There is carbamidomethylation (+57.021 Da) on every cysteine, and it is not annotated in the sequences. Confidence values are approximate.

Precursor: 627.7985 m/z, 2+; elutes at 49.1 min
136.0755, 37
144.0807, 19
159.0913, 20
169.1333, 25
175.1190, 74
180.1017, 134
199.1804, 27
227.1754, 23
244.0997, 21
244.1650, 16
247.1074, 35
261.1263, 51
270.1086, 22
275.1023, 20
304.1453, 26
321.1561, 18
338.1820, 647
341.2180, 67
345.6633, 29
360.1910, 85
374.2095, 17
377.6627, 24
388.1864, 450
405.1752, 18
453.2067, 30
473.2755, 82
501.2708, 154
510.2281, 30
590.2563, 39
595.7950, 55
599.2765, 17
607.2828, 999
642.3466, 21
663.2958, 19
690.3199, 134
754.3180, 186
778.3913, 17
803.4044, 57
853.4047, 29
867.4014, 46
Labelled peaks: [(136.0755, "imm(Y)"), (175.1190, "y1"), (199.1804, "int(LL-CO)"), (227.1754, "int(LL)"), (247.1074, "a2"), (261.1263, "int(LM[+15.9949])"), (270.1086, "int(PGD)"), (275.1023, "b2"), (304.1453, "y5^2+"), (321.1561, "y2-NH3"), (338.1820, "y2"), (345.6633, "y6-CH4SO^2+"), (360.1910, "a3"), (374.2095, "int(LLM[+15.9949])"), (377.6627, "y6^2+"), (388.1864, "b3"), (453.2067, "y3"), (473.2755, "a4"), (501.2708, "b4"), (510.2281, "y4"), (590.2563, "y5-NH3"), (595.7950, "precursor-CH4SO^2+"), (607.2828, "y5"), (690.3199, "y6-CH4SO"), (754.3180, "y6"), (803.4044, "y7-CH4SO"), (853.4047, "b8-CH4SO"), (867.4014, "y7")]
Best candidate: [-17.0265]-QYLLM[+15.9949]PGDYR
ID confidence: 99%
Molecular formula: C57H83N13O17S
Monoisotopic mass: 1253.5751 Da
Bonds covered: 8 of 9
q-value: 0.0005
Source protein: Gamma-crystallin D (CRYGD, P07320)
Residues: 143-152
Taxon: Homo sapiens
Residues the ladder does not order: Q1-Y2

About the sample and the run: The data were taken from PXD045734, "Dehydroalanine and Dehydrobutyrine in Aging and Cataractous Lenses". Species sampled: Homo sapiens. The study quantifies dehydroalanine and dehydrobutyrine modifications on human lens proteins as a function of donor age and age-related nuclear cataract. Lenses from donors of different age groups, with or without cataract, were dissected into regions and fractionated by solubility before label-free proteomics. Sample conditions: material: lens fiber cells; extract: urea-insoluble fraction; lens region: outer nucleus. Proteins were subjected to digestion with trypsin. Recorded with HCD fragmentation (instrument: Q Exactive).